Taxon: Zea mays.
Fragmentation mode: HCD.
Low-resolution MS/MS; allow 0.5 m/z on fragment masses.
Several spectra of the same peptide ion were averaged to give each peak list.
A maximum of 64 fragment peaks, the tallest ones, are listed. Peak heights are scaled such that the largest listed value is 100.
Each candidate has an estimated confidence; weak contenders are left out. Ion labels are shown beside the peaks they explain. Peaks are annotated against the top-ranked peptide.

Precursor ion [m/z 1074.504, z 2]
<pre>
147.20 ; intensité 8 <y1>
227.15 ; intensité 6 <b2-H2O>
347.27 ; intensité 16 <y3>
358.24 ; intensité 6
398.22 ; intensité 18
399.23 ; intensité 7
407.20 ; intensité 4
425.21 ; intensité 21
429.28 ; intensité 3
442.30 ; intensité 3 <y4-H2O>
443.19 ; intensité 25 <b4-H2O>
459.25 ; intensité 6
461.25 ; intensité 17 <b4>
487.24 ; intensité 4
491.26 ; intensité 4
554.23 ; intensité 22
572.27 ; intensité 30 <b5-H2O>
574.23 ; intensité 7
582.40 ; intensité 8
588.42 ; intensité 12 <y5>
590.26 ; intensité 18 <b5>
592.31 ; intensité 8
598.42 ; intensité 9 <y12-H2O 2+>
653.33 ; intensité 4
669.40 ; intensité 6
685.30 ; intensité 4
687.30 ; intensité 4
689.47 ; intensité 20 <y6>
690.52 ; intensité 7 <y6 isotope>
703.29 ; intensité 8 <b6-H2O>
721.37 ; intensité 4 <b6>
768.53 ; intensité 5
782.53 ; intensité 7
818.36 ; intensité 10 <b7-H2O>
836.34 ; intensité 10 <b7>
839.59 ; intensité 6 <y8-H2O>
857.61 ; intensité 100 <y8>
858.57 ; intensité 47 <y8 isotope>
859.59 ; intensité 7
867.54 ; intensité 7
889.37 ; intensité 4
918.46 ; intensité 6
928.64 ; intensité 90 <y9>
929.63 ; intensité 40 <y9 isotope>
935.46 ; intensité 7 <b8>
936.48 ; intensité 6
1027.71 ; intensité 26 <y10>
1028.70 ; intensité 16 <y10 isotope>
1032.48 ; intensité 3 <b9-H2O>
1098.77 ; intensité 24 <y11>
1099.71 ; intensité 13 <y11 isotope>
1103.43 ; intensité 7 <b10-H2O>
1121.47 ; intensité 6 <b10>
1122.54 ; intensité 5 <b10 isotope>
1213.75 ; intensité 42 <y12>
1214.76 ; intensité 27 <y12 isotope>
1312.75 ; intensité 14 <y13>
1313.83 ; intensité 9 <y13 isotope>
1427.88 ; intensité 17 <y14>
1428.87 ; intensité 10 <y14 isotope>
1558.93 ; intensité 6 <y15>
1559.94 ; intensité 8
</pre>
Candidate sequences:
- EDDTEMDVDAVAPATQISIK (0.99)
Elemental formula: C89H146N22O37S
Calculated monoisotopic mass: 2146.9940 Da